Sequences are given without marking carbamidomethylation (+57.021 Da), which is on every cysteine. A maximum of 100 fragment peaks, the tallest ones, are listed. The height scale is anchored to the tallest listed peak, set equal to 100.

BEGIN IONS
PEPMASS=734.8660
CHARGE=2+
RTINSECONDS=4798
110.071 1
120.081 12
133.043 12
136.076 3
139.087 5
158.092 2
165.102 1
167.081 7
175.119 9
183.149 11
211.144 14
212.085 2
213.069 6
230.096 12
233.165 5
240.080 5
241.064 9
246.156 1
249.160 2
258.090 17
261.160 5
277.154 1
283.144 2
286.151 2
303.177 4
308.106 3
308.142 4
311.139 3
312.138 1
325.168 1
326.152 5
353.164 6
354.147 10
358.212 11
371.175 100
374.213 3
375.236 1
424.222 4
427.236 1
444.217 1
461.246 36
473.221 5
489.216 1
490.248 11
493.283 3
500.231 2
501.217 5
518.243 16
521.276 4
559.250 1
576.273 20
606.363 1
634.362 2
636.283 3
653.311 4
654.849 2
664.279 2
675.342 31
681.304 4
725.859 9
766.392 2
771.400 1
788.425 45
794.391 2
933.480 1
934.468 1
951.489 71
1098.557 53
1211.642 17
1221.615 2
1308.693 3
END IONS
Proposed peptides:
1) CPLFYLVDSAGAR - very high, 99%
Mods: only the fixed ones | Molecular formula: C66H101N17O19S | Matched intensity: 88% | Bond coverage: 12 of 12 | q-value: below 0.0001 | Organism: Myxococcus xanthus | Stretches of unproven order: none
Assignments:
ion	m/z
Imm-F	120.081
a1	133.043
Imm-Y	136.076
y1-NH3	158.092
y1	175.119
internal PL-CO	183.149
internal PL	211.144
a2	230.096
internal LF-CO	233.165
b2-H2O	240.080
y2	246.156
internal YL-CO	249.160
b2	258.090
internal LF	261.160
internal YL	277.154
internal FY-CO	283.144
y3-NH3	286.151
y3	303.177
internal FY	311.139
b3-H2O	353.164
internal PLF	358.212
b3	371.175
y4	374.213
internal LFY	424.222
y5-NH3	444.217
y5	461.246
a4	490.248
b4-H2O	500.231
b4	518.243
internal PLFY	521.276
y6-NH3	559.250
y6	576.273
internal PLFYL	634.362
a5	653.311
y12++	654.849
y7	675.342
b5	681.304
precursor-H2O++	725.859
a6	766.392
y8-NH3	771.400
y8	788.425
b6	794.391
y9-H2O	933.480
y9-NH3	934.468
y9	951.489
y10	1098.557
y11	1211.642
y12	1308.693

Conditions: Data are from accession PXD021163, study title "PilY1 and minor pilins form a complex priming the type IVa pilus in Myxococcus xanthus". Biological source: Myxococcus xanthus DK 1622. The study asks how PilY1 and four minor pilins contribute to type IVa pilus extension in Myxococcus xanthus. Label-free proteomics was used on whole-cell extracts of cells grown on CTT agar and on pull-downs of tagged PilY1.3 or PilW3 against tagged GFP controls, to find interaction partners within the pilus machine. Recorded for this sample: strain: DK1622 derivative. The proteins underwent trypsin digestion. The instrument used was Q Exactive.